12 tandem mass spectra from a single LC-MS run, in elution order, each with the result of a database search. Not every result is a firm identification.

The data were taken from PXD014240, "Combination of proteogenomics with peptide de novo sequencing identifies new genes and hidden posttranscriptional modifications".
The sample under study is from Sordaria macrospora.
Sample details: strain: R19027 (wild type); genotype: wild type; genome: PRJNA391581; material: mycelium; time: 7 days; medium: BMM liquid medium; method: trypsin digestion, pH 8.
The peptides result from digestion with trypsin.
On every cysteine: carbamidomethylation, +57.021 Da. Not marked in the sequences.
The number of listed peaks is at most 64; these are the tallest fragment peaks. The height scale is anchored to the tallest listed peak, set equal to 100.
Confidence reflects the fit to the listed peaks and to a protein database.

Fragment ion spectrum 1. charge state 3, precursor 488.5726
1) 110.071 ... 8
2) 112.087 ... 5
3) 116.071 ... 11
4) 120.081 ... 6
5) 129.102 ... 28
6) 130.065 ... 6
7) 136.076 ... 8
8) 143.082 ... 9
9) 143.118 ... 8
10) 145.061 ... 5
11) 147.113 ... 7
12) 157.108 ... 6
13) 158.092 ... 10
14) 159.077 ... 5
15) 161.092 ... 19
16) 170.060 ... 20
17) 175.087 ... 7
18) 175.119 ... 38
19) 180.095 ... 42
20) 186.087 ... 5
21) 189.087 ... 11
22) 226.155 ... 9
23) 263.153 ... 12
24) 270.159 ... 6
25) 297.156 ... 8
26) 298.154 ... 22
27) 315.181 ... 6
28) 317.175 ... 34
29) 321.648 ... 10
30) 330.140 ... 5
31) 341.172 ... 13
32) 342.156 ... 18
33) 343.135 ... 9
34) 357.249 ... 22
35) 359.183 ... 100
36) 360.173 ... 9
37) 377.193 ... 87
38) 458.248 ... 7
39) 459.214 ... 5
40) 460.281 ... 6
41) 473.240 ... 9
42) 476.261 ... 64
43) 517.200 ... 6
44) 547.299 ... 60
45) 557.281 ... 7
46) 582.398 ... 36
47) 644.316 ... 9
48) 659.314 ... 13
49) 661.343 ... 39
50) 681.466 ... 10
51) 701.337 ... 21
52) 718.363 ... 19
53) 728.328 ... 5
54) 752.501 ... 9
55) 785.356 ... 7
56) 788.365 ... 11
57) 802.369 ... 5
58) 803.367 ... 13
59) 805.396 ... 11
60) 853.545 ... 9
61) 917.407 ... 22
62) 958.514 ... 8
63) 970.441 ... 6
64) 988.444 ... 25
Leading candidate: WKGTADSGNAVW(+15.99)R
How sure: probable
Alternatives: none
Explained intensity: 60%
Interpreted peaks: imm. R-NH3 (112.087); int. SG (145.061); y1-H2O (157.108); b2^2 (158.092); int. GT (159.077); y1 (175.119); int. NA (186.087); b2-NH3 (298.154); b2 (315.181); b6-NH3^2 (321.648); int. SGNA (330.140); y2-H2O (359.183); y2 (377.193); y3-H2O (458.248); b9^2 (459.214); y3 (476.261); y4 (547.299); y5-NH3 (644.316); b6 (659.314); y5 (661.343); y6-NH3 (701.337); y6 (718.363); b7-H2O (728.328); b8-H2O (785.356); y7-NH3 (788.365); b8 (803.367); y7 (805.396); b9 (917.407); b10-H2O (970.441); b10 (988.444)

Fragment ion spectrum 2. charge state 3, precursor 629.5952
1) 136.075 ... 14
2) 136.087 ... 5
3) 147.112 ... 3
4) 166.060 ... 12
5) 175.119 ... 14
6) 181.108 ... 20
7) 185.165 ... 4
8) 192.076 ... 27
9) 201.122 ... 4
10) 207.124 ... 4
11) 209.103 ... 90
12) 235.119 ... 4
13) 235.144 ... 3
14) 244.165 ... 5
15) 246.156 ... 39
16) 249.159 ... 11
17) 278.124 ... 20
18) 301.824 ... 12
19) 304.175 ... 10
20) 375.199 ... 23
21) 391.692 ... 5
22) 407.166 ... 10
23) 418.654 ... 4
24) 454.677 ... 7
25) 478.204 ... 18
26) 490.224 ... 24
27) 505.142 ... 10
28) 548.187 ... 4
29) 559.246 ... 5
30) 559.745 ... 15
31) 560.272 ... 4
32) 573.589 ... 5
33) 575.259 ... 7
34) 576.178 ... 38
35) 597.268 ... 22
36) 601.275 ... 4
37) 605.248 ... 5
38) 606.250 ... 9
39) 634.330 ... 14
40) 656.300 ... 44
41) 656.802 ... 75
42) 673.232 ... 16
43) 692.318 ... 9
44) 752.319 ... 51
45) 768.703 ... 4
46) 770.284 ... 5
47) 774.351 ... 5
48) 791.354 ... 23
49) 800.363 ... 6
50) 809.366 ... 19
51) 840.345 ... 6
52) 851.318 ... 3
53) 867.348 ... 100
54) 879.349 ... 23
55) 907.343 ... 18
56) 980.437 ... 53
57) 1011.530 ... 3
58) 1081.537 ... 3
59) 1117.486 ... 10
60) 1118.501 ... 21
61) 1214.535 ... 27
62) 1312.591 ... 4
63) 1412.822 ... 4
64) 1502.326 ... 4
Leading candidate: AHS(+79.97)EAPPHIDFDDEAR
How sure: secure
Alternatives: none
Explained intensity: 66%
Interpreted peaks: y1 (175.119); a2 (181.108); int. PH-CO (207.124); b2 (209.103); int. PH (235.119); y2 (246.156); b3-H3PO4 (278.124); y3 (375.199); b4-H3PO4 (407.166); b5-H3PO4 (478.204); y4 (490.224); b4 (505.142); a5 (548.187); y9^2 (559.246); b6-H3PO4 (575.259); b5 (576.178); y5 (605.248); y11^2 (656.300); b6 (673.232); y6 (752.319); b7 (770.284); b8-H3PO4 (809.366); y7 (867.348); a8 (879.349); b8 (907.343); y8 (980.437); y9 (1117.486); y10 (1214.535)

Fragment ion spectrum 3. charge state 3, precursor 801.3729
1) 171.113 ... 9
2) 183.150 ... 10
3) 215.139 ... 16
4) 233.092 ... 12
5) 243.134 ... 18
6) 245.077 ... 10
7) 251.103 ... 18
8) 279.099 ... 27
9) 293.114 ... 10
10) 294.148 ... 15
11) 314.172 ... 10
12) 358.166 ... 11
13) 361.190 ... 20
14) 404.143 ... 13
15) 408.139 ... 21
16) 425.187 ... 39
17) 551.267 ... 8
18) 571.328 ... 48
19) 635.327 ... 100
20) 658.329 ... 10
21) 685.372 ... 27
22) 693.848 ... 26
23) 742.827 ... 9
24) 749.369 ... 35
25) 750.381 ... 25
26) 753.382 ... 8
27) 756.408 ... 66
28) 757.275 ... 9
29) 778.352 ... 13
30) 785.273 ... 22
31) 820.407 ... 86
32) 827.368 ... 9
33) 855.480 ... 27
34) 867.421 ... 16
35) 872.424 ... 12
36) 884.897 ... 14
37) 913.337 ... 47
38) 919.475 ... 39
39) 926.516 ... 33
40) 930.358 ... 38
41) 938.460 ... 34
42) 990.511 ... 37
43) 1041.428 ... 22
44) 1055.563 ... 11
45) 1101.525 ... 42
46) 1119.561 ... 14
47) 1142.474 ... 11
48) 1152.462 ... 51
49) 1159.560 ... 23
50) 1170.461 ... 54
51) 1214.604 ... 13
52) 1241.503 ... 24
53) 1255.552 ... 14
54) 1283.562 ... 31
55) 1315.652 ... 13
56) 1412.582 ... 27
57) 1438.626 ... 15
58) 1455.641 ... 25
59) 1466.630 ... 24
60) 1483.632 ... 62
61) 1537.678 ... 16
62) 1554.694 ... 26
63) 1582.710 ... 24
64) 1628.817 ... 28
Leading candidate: (-18.01)-EEYEDHQKELEAVANPIMM(+15.99)K
How sure: favoured
Alternatives: none
Interpreted peaks: int. AV (171.113); int. EL-CO (215.139); int. EL (243.134); int. ED (245.077); int. EY (293.114); y2 (294.148); int. LEA (314.172); y3-CH4SO (361.190); b3 (404.143); int. YED (408.139); y3 (425.187); y10-H2O^2 (551.267); y5-CH4SO (571.328); y5 (635.327); y6-CH4SO (685.372); y6 (749.369); y7-CH4SO (756.408); a6 (757.275); b6 (785.273); y7 (820.407); b14^2 (827.368); y8-CH4SO (855.480); b7 (913.337); y8 (919.475); y9-CH4SO (926.516); y9 (990.511); b8 (1041.428); y10-H2O (1101.525); y10 (1119.561); a9 (1142.474); b9-H2O (1152.462); b9 (1170.461); a10 (1255.552); b10 (1283.562); b11 (1412.582); a12 (1455.641); b12-NH3 (1466.630); b12 (1483.632); b13 (1582.710)

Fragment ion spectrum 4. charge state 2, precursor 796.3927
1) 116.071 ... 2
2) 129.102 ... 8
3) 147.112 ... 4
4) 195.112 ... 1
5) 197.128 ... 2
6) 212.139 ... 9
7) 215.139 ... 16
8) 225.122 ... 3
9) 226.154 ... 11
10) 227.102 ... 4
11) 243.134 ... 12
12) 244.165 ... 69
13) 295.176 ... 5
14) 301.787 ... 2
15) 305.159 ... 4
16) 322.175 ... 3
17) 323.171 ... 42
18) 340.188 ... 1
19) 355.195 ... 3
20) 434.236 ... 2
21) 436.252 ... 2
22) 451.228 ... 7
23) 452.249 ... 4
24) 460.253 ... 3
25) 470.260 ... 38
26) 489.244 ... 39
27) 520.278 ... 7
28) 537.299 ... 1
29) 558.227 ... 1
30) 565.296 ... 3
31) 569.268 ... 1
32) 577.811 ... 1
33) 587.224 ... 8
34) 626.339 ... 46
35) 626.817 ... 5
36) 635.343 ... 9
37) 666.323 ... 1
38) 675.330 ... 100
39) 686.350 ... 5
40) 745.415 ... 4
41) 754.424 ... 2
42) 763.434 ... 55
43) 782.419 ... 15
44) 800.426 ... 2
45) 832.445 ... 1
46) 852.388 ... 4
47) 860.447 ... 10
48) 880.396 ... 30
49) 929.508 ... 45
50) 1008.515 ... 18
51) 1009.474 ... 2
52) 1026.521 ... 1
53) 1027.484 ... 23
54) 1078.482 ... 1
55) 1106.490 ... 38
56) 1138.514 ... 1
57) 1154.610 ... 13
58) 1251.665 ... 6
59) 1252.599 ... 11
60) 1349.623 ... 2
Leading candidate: ELPPQPS(+79.97)PPVPEPK
How sure: secure
Alternatives: none
Explained intensity: 71%
Interpreted peaks: y1-H2O (129.102); y1 (147.112); int. PP (195.112); int. PV (197.128); a2 (215.139); b2-H2O (225.122); y2-H2O (226.154); int. PE (227.102); b2 (243.134); y2 (244.165); b3-H2O (322.175); int. PPQ (323.171); b3 (340.188); y3-H2O (355.195); int. LPPQ (436.252); y4-H2O (452.249); y4 (470.260); int. PPVPE (520.278); a5 (537.299); b5 (565.296); y10-H2O^2 (569.268); y11-H3PO4^2 (577.811); int. PPQPS(+79.97) (587.224); y12-H3PO4^2 (626.339); y12-H2O^2 (666.323); y12^2 (675.330); y7 (763.434); y9-H3PO4 (929.508); y9-H2O (1009.474); y9 (1027.484); y10-NH3 (1138.514); y11-H3PO4 (1154.610); y12-H3PO4 (1251.665); y11 (1252.599)

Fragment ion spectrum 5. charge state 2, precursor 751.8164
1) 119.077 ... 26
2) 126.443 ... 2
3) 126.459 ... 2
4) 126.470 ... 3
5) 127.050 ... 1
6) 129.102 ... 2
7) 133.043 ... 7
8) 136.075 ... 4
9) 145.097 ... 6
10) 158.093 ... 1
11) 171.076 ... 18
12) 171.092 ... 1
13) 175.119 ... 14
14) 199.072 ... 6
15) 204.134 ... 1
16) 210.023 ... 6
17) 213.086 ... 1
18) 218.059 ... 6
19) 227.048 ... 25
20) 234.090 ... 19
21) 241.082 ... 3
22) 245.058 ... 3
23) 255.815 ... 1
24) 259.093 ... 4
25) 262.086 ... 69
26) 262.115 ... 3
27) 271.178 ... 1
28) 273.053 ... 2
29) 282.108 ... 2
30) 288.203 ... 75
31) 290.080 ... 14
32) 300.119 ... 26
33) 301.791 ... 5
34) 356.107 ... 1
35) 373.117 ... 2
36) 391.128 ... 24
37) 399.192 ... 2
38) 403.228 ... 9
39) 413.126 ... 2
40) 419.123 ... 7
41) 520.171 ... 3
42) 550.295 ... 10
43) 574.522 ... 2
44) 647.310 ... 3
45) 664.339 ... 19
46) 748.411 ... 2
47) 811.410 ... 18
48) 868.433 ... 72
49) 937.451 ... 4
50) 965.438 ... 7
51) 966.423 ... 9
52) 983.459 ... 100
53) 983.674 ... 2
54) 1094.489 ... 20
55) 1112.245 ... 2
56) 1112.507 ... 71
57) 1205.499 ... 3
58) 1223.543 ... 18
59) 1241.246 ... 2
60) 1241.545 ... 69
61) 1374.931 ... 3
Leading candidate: TCEEN(+0.98)GFNFDLR
How sure: secure
Alternatives: none
Explained intensity: 79%
Interpreted peaks: imm. C(cam) (133.043); y1-NH3 (158.093); y1 (175.119); a2 (234.090); int. EE-H2O (241.082); int. EE (259.093); b2 (262.086); y2-NH3 (271.178); y2 (288.203); int. CE (290.080); b3-H2O (373.117); b3 (391.128); y3 (403.228); int. CEE (419.123); b4 (520.171); y4 (550.295); y5-NH3 (647.310); y5 (664.339); y6 (811.410); y7 (868.433); y8-H2O (965.438); y8-NH3 (966.423); y8 (983.459); y9-H2O (1094.489); y9 (1112.507); y10-H2O (1223.543); y10 (1241.545)

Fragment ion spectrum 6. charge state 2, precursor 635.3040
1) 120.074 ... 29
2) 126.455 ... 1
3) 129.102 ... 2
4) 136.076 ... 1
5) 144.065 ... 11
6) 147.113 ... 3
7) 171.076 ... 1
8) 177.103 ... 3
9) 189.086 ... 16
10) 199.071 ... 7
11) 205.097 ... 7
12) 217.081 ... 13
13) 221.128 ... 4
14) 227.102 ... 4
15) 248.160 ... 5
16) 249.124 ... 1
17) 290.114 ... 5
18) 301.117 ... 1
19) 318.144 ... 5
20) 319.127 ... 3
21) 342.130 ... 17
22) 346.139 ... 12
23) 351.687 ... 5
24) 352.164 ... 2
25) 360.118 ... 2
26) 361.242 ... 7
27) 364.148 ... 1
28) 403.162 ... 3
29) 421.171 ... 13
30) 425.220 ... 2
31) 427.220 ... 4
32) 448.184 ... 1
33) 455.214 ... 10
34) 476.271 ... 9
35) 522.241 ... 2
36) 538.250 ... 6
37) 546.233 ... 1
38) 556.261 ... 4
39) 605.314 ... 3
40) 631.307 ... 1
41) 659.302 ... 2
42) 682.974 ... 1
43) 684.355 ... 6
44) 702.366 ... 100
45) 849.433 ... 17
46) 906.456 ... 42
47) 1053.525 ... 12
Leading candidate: DTFGFPEDLTK
How sure: secure
Alternatives: none
Explained intensity: 81%
Termini: one end was not made by the enzyme
Interpreted peaks: y1-H2O (129.102); y1 (147.113); int. FG-CO (177.103); a2 (189.086); b2-H2O (199.071); int. FG (205.097); b2 (217.081); int. TF-CO (221.128); int. PE (227.102); y2 (248.160); int. TF (249.124); int. PED (342.130); b3-H2O (346.139); y6^2 (351.687); int. FGF (352.164); y3 (361.242); b3 (364.148); b4-H2O (403.162); b4 (421.171); y7^2 (425.220); int. PEDL (455.214); y4 (476.271); int. PEDLT (556.261); y5 (605.314); y6-H2O (684.355); y6 (702.366); y7 (849.433); y8 (906.456); y9 (1053.525)

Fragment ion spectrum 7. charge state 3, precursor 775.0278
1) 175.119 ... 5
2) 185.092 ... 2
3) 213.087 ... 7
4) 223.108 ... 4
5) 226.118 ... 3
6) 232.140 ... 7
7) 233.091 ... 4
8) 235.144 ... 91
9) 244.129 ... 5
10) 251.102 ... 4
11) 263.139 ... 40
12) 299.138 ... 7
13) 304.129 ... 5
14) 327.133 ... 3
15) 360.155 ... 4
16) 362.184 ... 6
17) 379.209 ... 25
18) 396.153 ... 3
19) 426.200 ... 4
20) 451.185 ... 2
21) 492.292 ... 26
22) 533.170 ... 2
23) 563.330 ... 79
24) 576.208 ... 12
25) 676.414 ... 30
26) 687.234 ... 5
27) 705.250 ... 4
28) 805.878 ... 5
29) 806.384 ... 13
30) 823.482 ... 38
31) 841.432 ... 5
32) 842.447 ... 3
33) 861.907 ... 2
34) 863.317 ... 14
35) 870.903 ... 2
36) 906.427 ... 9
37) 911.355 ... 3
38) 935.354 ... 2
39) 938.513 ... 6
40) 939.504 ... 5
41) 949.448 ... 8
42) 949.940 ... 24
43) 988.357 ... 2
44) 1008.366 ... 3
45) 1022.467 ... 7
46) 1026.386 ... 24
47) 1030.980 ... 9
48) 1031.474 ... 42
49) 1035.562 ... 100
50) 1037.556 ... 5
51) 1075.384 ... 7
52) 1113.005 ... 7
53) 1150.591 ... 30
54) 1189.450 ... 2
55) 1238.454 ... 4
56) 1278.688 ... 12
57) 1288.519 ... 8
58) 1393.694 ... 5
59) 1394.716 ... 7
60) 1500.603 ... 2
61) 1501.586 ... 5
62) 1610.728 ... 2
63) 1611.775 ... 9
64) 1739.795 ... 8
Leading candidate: VYYSAEGCDKDPDFIAIFGR
How sure: secure
Alternatives: none
Explained intensity: 72%
Termini: one end was not made by the enzyme
Interpreted peaks: y1 (175.119); int. DP-CO (185.092); int. DP (213.087); int. YS-CO (223.108); y2 (232.140); int. YS-H2O (233.091); a2 (235.144); int. DK (244.129); int. YS (251.102); b2 (263.139); int. YY-CO (299.138); int. YY (327.133); int. PDF (360.155); y3-NH3 (362.184); y3 (379.209); b3 (426.200); int. YSAE (451.185); y4 (492.292); y5 (563.330); y6 (676.414); y14^2 (805.878); y7 (823.482); y15-NH3^2 (861.907); y8 (938.513); y17^2 (949.448); y18-NH3^2 (1022.467); y18^2 (1030.980); y9 (1035.562); y10 (1150.591); y11 (1278.688); b11 (1288.519); y12 (1393.694); b13 (1500.603); y15 (1739.795)

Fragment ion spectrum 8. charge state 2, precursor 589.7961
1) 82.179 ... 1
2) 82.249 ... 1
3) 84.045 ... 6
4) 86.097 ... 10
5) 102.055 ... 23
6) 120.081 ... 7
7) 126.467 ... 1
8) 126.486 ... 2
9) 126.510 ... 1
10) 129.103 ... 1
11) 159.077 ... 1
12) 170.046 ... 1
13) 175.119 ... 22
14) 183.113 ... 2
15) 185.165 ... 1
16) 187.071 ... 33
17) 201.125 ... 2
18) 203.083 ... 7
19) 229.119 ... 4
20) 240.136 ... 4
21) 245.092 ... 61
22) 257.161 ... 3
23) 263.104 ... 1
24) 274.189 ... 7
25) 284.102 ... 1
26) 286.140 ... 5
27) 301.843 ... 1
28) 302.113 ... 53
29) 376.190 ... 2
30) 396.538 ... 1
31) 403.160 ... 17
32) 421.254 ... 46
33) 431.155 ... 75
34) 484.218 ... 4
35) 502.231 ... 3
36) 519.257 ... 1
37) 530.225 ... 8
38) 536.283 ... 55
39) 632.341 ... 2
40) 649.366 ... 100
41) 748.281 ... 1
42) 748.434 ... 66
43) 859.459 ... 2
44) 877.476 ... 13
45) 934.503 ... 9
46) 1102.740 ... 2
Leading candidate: FN(-17.03)GEVLDFVR
How sure: favoured
Alternatives: none
Interpreted peaks: imm. E-H2O (84.045); imm. L/I (86.097); imm. E (102.055); imm. F (120.081); int. GE-CO (159.077); y1 (175.119); int. GE (187.071); int. EV (229.119); b2 (245.092); y2-NH3 (257.161); int. DF (263.104); y2 (274.189); b3-H2O (284.102); int. GEV (286.140); b3 (302.113); a4 (403.160); y3 (421.254); b4 (431.155); a5 (502.231); y4-NH3 (519.257); b5 (530.225); y4 (536.283); y5-NH3 (632.341); y5 (649.366); y6 (748.434); y7-H2O (859.459); y7 (877.476); y8 (934.503)

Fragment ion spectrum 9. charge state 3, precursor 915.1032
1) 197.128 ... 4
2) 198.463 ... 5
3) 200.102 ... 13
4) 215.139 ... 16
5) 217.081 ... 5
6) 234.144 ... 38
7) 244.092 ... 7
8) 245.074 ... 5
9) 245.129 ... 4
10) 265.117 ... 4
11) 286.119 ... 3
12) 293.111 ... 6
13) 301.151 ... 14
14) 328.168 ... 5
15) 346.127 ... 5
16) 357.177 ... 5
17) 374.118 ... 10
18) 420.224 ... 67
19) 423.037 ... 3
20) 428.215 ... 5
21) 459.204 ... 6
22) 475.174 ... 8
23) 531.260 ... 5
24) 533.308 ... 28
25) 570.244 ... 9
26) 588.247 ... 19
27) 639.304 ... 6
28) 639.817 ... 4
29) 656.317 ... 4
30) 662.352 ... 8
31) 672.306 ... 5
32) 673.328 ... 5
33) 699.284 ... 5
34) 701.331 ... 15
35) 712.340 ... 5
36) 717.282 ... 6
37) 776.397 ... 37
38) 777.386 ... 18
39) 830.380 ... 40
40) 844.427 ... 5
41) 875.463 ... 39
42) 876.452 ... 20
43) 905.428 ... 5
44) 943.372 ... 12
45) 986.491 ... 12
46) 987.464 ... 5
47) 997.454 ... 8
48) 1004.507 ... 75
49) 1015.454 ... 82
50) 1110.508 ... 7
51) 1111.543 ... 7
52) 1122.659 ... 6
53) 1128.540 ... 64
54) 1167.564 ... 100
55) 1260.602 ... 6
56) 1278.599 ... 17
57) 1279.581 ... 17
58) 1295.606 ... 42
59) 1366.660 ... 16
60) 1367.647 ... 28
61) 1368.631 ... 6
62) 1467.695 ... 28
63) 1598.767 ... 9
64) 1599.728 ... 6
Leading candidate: LTDEELEGQIM(+15.99)TAQYEVNEIWSK selected as M+1
How sure: secure
Alternatives: none
Explained intensity: 79%
Interpreted peaks: b2-H2O (197.128); int. AQ (200.102); b2 (215.139); int. TD (217.081); y2 (234.144); int. NE (244.092); int. DE (245.074); int. YE-CO (265.117); int. YE (293.111); int. TAQ (301.151); int. NEI (357.177); int. DEE (374.118); y3 (420.224); int. LEGQ (428.215); b4 (459.204); y4 (533.308); b5-H2O (570.244); b5 (588.247); y10-H2O^2 (639.304); y5 (662.352); b6 (701.331); y6 (776.397); b7 (830.380); y7 (875.463); y8-H2O (986.491); y8-NH3 (987.464); b9-H2O (997.454); y8 (1004.507); b9 (1015.454); b10 (1128.540); y9 (1167.564); y10-NH3 (1278.599); y10 (1295.606); y11 (1366.660); y12 (1467.695)

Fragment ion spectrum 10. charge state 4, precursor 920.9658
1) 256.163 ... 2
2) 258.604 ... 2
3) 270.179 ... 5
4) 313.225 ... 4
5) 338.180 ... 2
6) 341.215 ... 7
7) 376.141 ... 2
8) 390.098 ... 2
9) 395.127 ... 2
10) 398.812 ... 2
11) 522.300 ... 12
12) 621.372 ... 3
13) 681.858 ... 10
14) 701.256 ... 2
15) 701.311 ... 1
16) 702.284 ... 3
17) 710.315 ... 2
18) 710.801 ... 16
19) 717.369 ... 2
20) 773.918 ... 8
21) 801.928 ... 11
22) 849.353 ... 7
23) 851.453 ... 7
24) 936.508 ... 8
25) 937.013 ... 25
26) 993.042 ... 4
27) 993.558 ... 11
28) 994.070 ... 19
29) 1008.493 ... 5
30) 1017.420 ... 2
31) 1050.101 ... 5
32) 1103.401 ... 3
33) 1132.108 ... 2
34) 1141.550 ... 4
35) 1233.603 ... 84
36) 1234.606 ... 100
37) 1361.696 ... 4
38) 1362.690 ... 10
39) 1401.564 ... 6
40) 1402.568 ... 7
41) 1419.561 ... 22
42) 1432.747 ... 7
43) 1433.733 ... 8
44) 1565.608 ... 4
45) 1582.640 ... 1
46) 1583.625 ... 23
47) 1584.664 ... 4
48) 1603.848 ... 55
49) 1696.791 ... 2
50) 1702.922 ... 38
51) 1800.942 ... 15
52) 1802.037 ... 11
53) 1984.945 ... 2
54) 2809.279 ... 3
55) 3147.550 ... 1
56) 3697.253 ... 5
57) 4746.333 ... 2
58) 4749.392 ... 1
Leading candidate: EAMSTFDHSDLNAYLLAVVGLAKPEEEQVALYR selected as M+1
How sure: probable
Alternatives: none
Explained intensity: 57%
Interpreted peaks: int. VVG (256.163); int. AVV (270.179); y2 (338.180); int. VGLA (341.215); y4 (522.300); y5 (621.372); y14^2 (801.928); y15^2 (851.453); y17^2 (936.508); y17^2 13C (937.013); y18^2 (993.042); b10-H2O (1103.401); y10 (1233.603); y10 13C (1234.606); y11 (1361.696); y11 13C (1362.690); b13-H2O (1401.564); b13-NH3 (1402.568); b13 (1419.561); y12 (1432.747); b14-NH3 (1565.608); b14 (1582.640); y16 (1800.942)

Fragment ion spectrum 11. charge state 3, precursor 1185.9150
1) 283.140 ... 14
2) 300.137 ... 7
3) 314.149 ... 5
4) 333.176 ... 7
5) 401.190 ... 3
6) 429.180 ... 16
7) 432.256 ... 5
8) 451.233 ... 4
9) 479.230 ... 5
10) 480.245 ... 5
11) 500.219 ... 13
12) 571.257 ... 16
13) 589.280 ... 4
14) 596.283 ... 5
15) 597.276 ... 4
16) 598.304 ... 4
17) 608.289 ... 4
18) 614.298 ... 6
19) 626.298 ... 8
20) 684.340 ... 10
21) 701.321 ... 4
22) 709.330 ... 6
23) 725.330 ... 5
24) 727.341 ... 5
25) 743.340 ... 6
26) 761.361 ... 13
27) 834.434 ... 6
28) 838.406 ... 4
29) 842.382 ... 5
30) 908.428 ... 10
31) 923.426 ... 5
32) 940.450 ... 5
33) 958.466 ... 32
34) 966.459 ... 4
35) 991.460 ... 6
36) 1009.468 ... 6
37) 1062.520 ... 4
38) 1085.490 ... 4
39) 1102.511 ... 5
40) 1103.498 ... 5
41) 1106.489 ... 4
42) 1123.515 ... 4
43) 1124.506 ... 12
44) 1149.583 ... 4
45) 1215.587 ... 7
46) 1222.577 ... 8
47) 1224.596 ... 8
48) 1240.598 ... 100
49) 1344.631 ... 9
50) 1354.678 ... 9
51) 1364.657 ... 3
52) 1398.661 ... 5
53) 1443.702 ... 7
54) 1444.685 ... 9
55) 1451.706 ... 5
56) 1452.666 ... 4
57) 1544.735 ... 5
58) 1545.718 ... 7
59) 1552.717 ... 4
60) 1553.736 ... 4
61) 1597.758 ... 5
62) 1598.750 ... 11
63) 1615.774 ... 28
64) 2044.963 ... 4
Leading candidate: TGKDLTNGGEEIEVTAPM(+15.99)AEAALPGQPSFFFTNV selected as M+1
How sure: probable
Alternatives: none
Explained intensity: 50%
Interpreted peaks: int. PGQ (283.140); y3 (333.176); int. PSFF (479.230); y4 (480.245); b12^2 (608.289); int. PSFFF (626.298); int. PSFFFT (727.341); y8-H2O (940.450); y8 (958.466); b11-NH3 (1085.490); b11 (1102.511); b12 (1215.587); y11-H2O (1222.577); y11 (1240.598); b13 (1344.631); b14 (1443.702); b15 (1544.735); b16-H2O (1597.758); b16-NH3 (1598.750); b16 (1615.774)

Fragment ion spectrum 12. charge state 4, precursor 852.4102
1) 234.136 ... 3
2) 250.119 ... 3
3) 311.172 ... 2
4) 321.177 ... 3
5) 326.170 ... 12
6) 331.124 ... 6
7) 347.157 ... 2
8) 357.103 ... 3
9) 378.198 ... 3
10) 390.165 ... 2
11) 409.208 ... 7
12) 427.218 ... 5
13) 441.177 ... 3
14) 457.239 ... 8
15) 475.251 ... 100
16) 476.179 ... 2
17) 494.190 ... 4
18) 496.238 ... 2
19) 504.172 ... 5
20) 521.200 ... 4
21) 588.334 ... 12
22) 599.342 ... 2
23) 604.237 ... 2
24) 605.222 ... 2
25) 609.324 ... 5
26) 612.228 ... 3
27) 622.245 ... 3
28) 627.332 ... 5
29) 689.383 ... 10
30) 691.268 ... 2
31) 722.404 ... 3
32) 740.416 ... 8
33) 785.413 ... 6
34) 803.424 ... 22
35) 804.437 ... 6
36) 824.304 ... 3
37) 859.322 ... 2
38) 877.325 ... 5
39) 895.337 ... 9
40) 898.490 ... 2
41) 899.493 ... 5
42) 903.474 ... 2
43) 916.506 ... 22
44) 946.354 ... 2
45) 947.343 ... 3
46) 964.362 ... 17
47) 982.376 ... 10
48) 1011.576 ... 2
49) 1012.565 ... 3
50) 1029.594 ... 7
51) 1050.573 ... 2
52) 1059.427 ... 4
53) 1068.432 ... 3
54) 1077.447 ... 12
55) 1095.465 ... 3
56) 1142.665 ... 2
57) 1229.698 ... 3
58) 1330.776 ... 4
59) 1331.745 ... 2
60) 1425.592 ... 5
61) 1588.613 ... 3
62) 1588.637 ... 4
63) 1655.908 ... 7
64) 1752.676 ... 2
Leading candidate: N(+0.98)GSNFTSDASISENYYPEVTSLLLNTIPGSSK
How sure: probable
Alternatives: none
Explained intensity: 81%
Interpreted peaks: y3 (321.177); int. PEV (326.170); int. SEN (331.124); b4-NH3 (357.103); y4 (378.198); int. YPE (390.165); int. PEVT (427.218); int. NYY (441.177); y5-H2O (457.239); y5 (475.251); int. SENY (494.190); b5-NH3 (504.172); b5 (521.200); y6 (588.334); b6-H2O (604.237); b6-NH3 (605.222); b6 (622.245); int. PEVTSL (627.332); y7 (689.383); b7-H2O (691.268); y8-H2O (785.413); y8 (803.424); b8 (824.304); b9-H2O (877.325); b9 (895.337); y9-H2O (898.490); y9-NH3 (899.493); y9 (916.506); b10-H2O (964.362); b10 (982.376); y10-H2O (1011.576); y10-NH3 (1012.565); y10 (1029.594); b11-H2O (1077.447); b11 (1095.465); y11 (1142.665); y12 (1229.698); b14 (1425.592); b15 (1588.637); y16 (1655.908)